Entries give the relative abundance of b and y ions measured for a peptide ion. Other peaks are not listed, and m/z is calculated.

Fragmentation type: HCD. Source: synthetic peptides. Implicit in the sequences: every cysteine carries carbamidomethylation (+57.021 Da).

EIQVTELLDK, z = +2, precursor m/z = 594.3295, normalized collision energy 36
945.53 (5732) (y8)
817.47 (5122) (y7)
718.40 (9999) (y6)
617.35 (2805) (y5)
571.31 (975) (b5)
488.31 (5000) (y4)
375.22 (4755) (y3)
371.19 (1219) (b3)
359.70 (366) (y6²⁺)
262.14 (5488) (y2)
243.13 (7680) (b2)
147.11 (4267) (y1)

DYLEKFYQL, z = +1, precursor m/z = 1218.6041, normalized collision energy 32
1087.51 (1100) (b8)
959.45 (3601) (b7)
940.51 (300) (y7)
827.43 (900) (y6)
796.39 (9999) (b6)
698.39 (2700) (y5)
649.32 (1400) (b5)
521.22 (4199) (b4)
423.22 (300) (y3)
392.18 (6699) (b3)
279.10 (8798) (b2)
260.16 (900) (y2)

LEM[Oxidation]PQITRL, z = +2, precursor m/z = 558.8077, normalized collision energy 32
1003.52 (300) (y8)
874.48 (1400) (y7)
727.45 (9999) (y6)
630.39 (700) (y5)
502.33 (800) (y4)
437.74 (1200) (y7²⁺)
390.17 (800) (b3)
389.25 (800) (y3)
364.23 (1200) (y6²⁺)
288.20 (200) (y2)
243.13 (1999) (b2)

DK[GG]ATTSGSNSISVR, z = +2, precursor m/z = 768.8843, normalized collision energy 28
1362.65 (200) (b13)
1179.60 (9999) (y12)
1176.55 (400) (b11)
1108.56 (8998) (y11)
1063.47 (200) (b10)
1007.51 (6098) (y10)
906.46 (5297) (y9)
862.39 (200) (b8)
819.43 (3798) (y8)
775.36 (200) (b7)
762.41 (1000) (y7)
718.34 (700) (b6)
711.37 (1200) (y13²⁺)
675.38 (600) (y6)
631.30 (1000) (b5)
561.34 (600) (y5)
530.26 (1500) (b4)
474.30 (400) (y4)
429.21 (3798) (b3)
361.22 (1999) (y3)
358.17 (2900) (b2)
274.19 (300) (y2)
175.12 (700) (y1)

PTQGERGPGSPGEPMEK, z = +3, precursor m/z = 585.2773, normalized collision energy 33
1250.58 (700) (b13)
1085.49 (400) (y11)
1028.47 (100) (y10)
967.46 (1000) (b10)
931.42 (300) (y9)
880.43 (400) (b9)
874.40 (200) (y8)
828.89 (9999) (y16²⁺)
787.37 (2800) (y7)
778.36 (6298) (y15²⁺)
739.84 (200) (b15²⁺)
726.35 (300) (b7)
714.33 (4499) (y14²⁺)
690.31 (600) (y6)
685.82 (200) (y13²⁺)
674.32 (800) (b14²⁺)
633.29 (200) (y5)
625.79 (1999) (b13²⁺)
621.30 (600) (y12²⁺)
561.27 (400) (b12²⁺)
513.23 (300) (b5)
504.25 (6601) (y4)
484.23 (500) (b10²⁺)
407.20 (500) (y3)
394.19 (1400) (y7²⁺)
327.17 (300) (b3)
276.16 (1800) (y2)
199.11 (2400) (b2)
147.11 (1600) (y1)

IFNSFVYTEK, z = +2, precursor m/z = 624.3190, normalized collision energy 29
1134.55 (3300) (y9)
987.48 (9999) (y8)
873.44 (3501) (y7)
786.40 (2099) (y6)
639.33 (2199) (y5)
567.78 (200) (y9²⁺)
540.27 (3100) (y4)
462.23 (200) (b4)
377.20 (1899) (y3)
375.20 (500) (b3)
276.16 (500) (y2)
261.16 (3701) (b2)
147.11 (500) (y1)

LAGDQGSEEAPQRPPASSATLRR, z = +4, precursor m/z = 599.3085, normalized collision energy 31
955.50 (900) (y18²⁺)
926.98 (500) (y17²⁺)
883.47 (500) (y16²⁺)
818.95 (800) (y15²⁺)
761.05 (3899) (y22³⁺)
754.43 (1500) (y14²⁺)
737.37 (9999) (y21³⁺)
718.91 (3000) (y13²⁺)
718.36 (1300) (y20³⁺)
680.02 (3501) (y19³⁺)
670.38 (100) (y12²⁺)
637.33 (9301) (y18³⁺)
618.33 (2099) (y17³⁺)
606.35 (100) (y11²⁺)
589.32 (1400) (y16³⁺)
546.30 (1400) (y15³⁺)
545.35 (100) (y4)
528.30 (900) (y10²⁺)
503.29 (1700) (y14³⁺)
485.24 (200) (b5)
479.61 (1100) (y13³⁺)
357.18 (800) (b4)
242.15 (600) (b3)
185.13 (3100) (b2)
175.12 (1000) (y1)